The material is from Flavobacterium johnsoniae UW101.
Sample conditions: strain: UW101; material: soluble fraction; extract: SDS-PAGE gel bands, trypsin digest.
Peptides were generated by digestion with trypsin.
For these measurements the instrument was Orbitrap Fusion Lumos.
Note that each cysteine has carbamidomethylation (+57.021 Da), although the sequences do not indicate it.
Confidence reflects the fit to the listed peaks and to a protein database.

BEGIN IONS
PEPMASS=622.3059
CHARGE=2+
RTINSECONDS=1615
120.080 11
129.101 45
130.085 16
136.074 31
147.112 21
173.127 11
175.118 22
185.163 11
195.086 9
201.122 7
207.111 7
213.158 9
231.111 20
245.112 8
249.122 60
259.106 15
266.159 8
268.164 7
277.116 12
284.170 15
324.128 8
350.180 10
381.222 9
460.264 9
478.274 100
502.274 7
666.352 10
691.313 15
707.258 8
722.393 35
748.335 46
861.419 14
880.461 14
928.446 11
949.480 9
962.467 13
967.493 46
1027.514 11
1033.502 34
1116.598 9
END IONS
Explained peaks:
147.112  y1
284.170  y2
381.222  y3
478.274  y4
722.393  y6
880.461  y8
967.493  y9
277.116  b2
129.101  y1-H2O
130.085  y1-NH3
266.159  y2-H2O
460.264  y4-H2O
949.480  y9-H2O
259.106  b2-H2O
249.122  a2
120.080  imm. F
136.074  imm. Y
Match: [Acetyl]-AYSGTPFPPHK
Estimated probability: 80%